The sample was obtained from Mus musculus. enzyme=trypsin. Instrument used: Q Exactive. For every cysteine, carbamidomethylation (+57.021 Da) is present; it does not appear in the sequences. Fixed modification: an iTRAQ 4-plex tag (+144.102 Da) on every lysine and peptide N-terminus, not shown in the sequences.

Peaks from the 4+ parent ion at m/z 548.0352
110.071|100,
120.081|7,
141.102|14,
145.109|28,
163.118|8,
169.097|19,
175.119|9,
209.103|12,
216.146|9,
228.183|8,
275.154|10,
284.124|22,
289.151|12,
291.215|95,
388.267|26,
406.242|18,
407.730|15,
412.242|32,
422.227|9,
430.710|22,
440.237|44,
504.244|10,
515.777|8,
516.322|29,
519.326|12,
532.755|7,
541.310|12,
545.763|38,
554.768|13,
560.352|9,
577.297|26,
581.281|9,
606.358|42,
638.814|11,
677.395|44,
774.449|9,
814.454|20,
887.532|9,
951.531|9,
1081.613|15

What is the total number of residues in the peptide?
Its length is 18 residues.

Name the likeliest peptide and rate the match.
1. ASHHPADFTPAVHASLDK (good)

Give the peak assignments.
110.071 (imm H) | 120.081 (imm F) | 141.102 (internal PA-CO) | 145.109 (tag ion) | 169.097 (internal PA) | 209.103 (internal HA) | 216.146 (b1) | 284.124 (internal PAD) | 289.151 (b4++) | 291.215 (y1) | 406.242 (y2) | 407.730 (y6++) | 412.242 (a3) | 422.227 (b3-H2O) | 430.710 (b7++) | 440.237 (b3) | 504.244 (b8++) | 519.326 (y3) | 541.310 (y9++) | 545.763 (b9-H2O++) | 554.768 (b9++) | 577.297 (b4) | 606.358 (y4) | 638.814 (b11++) | 677.395 (y5) | 814.454 (y6) | 1081.613 (y9)

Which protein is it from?
Hemoglobin subunit alpha (Hba, P01942), residues 111 to 128 (other genes whose proteins hold it: 5).